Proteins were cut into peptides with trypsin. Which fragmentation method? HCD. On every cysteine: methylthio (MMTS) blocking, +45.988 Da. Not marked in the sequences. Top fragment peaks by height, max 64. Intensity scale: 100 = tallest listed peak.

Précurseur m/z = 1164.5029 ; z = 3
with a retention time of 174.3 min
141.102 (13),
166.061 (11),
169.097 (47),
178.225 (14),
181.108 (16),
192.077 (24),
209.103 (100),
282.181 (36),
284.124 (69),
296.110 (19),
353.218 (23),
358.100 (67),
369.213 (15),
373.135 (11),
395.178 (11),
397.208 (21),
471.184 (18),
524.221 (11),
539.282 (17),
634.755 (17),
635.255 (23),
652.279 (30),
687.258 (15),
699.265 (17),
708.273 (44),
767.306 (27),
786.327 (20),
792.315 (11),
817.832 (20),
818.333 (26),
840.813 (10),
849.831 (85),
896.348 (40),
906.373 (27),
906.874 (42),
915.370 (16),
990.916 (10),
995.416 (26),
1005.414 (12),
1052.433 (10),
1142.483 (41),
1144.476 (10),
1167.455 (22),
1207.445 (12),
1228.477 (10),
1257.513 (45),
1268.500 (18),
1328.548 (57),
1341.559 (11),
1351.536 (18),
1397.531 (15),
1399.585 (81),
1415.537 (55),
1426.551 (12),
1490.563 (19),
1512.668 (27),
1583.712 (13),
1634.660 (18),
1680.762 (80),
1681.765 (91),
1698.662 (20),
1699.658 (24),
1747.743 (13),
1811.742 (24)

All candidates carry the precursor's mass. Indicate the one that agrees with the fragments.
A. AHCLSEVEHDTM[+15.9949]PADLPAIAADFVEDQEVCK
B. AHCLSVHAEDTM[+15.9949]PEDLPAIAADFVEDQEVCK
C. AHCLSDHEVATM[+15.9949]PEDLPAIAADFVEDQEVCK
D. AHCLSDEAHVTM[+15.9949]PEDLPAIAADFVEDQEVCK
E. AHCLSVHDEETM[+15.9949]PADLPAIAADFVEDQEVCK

Answer: A
Series b and y, matched ions: 31 for A, 22 for B, 22 for C, 22 for D and 27 for E.

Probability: 0.99
Matched peaks: 141.10 internal PA-CO; 169.10 internal PA; 181.11 a_2; 209.10 b_2; 282.18 internal LPA; 284.12 internal PAD; 296.11 y_2; 353.22 internal PAIA; 358.10 b_3; 373.14 internal EDQ; 395.18 y_3; 397.21 internal PADL; 471.18 b_4; 524.22 y_4; 539.28 internal PAIAAD; 634.76 b_11^2+; 635.26 y_5-NH3; 652.28 y_5; 687.26 b_6; 699.27 b_12-H2O^2+; 708.27 b_12^2+; 767.31 y_6; 786.33 b_7; 792.32 b_14^2+; 849.83 b_15^2+; 896.35 y_7; 906.37 b_16^2+; 906.87 b_16^2+ iso1; 915.37 b_8; 995.42 y_8; 1052.43 b_9; 1142.48 y_9; 1167.46 b_10; 1257.51 y_10; 1268.50 b_11; 1328.55 y_11; 1351.54 b_12-CH4SO; 1397.53 b_12-H2O; 1399.59 y_12; 1415.54 b_12; 1512.67 y_13; 1583.71 y_14; 1634.66 b_15-CH4SO; 1680.76 y_15; 1681.77 y_15 iso1; 1698.66 b_15; 1699.66 b_15 iso1; 1747.74 b_16-CH4SO; 1811.74 b_16